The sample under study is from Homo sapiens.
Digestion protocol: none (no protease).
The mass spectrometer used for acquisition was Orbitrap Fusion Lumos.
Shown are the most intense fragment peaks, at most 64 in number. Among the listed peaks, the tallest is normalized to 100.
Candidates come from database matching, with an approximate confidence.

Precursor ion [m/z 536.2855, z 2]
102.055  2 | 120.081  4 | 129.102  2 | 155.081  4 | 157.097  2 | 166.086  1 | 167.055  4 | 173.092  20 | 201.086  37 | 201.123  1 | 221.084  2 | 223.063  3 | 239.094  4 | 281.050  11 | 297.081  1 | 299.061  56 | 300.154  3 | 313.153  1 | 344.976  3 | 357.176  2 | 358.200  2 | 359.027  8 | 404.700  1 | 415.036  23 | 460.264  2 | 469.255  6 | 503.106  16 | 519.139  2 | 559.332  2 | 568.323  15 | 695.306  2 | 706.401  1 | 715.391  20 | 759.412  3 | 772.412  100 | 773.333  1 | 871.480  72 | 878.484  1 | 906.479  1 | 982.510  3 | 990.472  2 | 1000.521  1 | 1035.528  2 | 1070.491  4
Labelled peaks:
- y1 +F, 166.086
- y2 +F, 313.153
- y3 +R, 469.255
- y4 +V, 568.323
- y5 +F, 715.391
- y5++, 358.200
- y6 +G, 772.412
- y7 +V, 871.480
- y8 +E, 1000.521
- b2 +AE, 201.086
- b3 +V, 300.154
- b4 +G, 357.176
- b7 +FVR, 759.412
- b8 +F, 906.479
- y8-H2O, 982.510
- a2, 173.092
- a8, 878.484
- int VG-CO, 129.102
- int VG, 157.097
- int GFVR, 460.264
- immonium E, 102.055
- immonium F, 120.081
Peptide candidates:
1) AEVGFVRFF	99%
PTMs: none; Molecular formula: C53H74N12O12; Monoisotopic mass: 1070.5549 Da; Precursor mass error: +1.4 ppm; Explained intensity: 66%; Bonds covered: 8 of 8; From protein: DNA mismatch repair protein Msh2 (MSH2, P43246); Protein positions: 15-23; Species: Homo sapiens; Order not shown by the fragments: none